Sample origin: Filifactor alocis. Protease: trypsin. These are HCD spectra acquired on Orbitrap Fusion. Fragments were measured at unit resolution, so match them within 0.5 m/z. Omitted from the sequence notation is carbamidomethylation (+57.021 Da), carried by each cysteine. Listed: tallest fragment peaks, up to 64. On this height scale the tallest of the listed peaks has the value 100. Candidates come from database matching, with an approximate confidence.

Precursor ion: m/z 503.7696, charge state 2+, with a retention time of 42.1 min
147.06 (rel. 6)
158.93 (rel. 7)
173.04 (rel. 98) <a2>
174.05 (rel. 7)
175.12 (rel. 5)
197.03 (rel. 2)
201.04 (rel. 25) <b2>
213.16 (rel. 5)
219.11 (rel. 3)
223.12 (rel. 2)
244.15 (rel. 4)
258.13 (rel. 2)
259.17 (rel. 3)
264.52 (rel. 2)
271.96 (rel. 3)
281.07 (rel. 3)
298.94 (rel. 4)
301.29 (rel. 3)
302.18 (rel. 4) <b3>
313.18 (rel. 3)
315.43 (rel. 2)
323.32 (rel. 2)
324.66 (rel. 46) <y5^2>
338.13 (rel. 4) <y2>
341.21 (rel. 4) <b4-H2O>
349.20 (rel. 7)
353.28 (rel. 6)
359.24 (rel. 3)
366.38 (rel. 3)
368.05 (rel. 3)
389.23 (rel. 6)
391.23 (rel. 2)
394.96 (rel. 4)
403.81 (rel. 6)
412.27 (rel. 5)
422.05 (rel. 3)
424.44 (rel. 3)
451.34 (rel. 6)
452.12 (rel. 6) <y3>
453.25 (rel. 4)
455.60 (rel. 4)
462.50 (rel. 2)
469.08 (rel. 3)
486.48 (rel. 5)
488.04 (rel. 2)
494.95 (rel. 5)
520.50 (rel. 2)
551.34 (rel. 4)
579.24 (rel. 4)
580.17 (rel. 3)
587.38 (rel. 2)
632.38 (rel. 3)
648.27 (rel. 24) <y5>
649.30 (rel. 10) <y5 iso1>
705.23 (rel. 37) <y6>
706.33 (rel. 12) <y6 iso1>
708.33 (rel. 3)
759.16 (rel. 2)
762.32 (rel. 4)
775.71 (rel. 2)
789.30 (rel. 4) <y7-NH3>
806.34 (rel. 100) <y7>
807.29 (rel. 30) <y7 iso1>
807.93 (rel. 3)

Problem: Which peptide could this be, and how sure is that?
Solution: SITGPVNYR
Match confidence: 99%

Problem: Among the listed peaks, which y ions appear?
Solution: y2, y3, y5, y6 and y7.

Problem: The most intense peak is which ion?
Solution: The identity of the m/z 806.34 peak is y7: the last 7 residues (TGPVNYR), charge 1+.